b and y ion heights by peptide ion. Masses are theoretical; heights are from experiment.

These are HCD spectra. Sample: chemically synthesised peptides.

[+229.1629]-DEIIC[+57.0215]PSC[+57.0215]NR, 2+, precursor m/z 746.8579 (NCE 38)
175.119  360 "y1"; 289.162  90 "y2"; 345.197  540 "b1"; 449.193  60 "y3"; 474.240  1000 "b2";
536.225  30 "y4"; 587.324  840 "b3"; 633.277  380 "y5"; 700.408  710 "b4"; 793.308  310 "y6";
860.439  430 "b5"; 906.392  280 "y7"; 1019.476  190 "y8"; 1044.523  40 "b7"; 1148.519  280 "y9";
1204.554  10 "b8"; 1318.597  50 "b9"

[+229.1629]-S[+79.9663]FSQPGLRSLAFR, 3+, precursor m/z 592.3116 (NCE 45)
175.119  1000 "y1"; 322.187  120 "y2"; 375.224  30 "y6^2+"; 393.224  190 "y3"; 397.169  120 "b1";
431.767  50 "y7^2+"; 460.277  10 "y8^2+"; 506.309  140 "y4"; 508.804  240 "y9^2+"; 572.833  70 "y10^2+";
593.341  390 "y5"; 616.349  110 "y11^2+"; 631.269  10 "b3"; 689.883  70 "y12^2+"; 759.328  30 "b4";
1016.600  30 "y9"

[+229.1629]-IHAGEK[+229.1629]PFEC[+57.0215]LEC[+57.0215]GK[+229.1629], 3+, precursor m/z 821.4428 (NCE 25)
343.254  565 "b1"; 376.276  283 "y1"; 433.297  109 "y2"; 480.313  228 "b2"; 547.840  587 "b6^2+";
551.350  174 "b3"; 593.328  283 "y3"; 669.900  261 "b8^2+"; 722.370  152 "y4"; 734.422  435 "b9^2+";
737.414  228 "b5"; 814.437  293 "b10^2+"; 835.455  141 "y5"; 863.457  348 "y10^2+"; 870.979  348 "b11^2+";
935.500  272 "b12^2+"; 956.489  359 "y12^2+"; 992.008  457 "y13^2+"; 995.485  239 "y6"; 1060.537  1000 "y14^2+";
1124.528  98 "y7"; 1368.649  250 "y9"

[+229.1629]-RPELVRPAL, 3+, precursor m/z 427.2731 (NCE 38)
132.102  428 "y1"; 193.639  510 "b1^2+"; 203.139  102 "y2"; 242.166  41 "b2^2+"; 300.192  428 "y3";
306.687  755 "b3^2+"; 363.229  592 "b4^2+"; 386.271  143 "b1"; 412.763  735 "b5^2+"; 447.774  41 "y8^2+";
456.293  367 "y4"; 490.814  61 "b6^2+"; 555.361  1000 "y5"; 612.367  82 "b3"; 668.445  469 "y6";
725.451  82 "b4"; 797.488  163 "y7"; 824.519  102 "b5"; 894.541  286 "y8"

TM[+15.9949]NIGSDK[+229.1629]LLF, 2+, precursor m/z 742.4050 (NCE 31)
166.086  20 "y1"; 249.090  270 "b2"; 279.170  20 "y2"; 363.133  290 "b3"; 476.217  90 "b4";
546.781  30 "b8^2+"; 603.323  30 "b9^2+"; 618.363  50 "y9^2+"; 691.881  390 "y10^2+"; 749.512  150 "y4";
864.539  70 "y5"; 951.571  130 "y6"; 1008.593  1000 "y7"; 1092.556  20 "b8"; 1121.677  150 "y8";
1235.720  320 "y9"